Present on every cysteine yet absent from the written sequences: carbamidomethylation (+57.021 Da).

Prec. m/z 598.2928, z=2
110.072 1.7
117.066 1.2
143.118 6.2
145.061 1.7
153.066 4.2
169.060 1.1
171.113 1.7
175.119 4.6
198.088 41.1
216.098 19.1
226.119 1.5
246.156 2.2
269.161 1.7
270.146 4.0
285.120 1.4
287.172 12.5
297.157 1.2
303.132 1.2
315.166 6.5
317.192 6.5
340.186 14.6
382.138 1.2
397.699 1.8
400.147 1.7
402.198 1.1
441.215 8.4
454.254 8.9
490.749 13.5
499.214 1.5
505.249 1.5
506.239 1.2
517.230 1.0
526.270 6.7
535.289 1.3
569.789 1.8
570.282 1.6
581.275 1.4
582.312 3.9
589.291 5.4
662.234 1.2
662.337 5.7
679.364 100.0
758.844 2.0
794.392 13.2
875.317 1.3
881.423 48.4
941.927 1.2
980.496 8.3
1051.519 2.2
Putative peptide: GSAVSDPQHAAR (confident, 99%)
Mods: none
Elemental formula: C48H78N18O18
Calculated mass: 1194.5741 Da
Matched intensity: 93%
Cleavages seen: 11 of 11
Source protein: Gigaxonin (GAN, Q9H2C0)
Protein positions: 4-15
Measured neutral mass: 1194.571 Da
Fragment matches: y1 (175.119), y2 (246.156), y3 (317.192), y4 (454.254), y5 (582.312), y6 (679.364), y6^2+ (340.186), y7 (794.392), y7^2+ (397.699), y8 (881.423), y8^2+ (441.215), y9 (980.496), y9^2+ (490.749), y10 (1051.519), y10^2+ (526.270), y11^2+ (569.789), b2 (145.061), b3 (216.098), b4 (315.166), b5 (402.198), b6 (517.230), y6-NH3 (662.337), b3-H2O (198.088), b4-H2O (297.157), b6-H2O (499.214), a2 (117.066), a4 (287.172), prec-H2O^2+ (589.291), AV-CO internal (143.118), AV internal (171.113), PQ internal (226.119), PQHAA internal (505.249), imm(H) (110.072)

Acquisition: Sample from Homo sapiens. Fragmentation: HCD.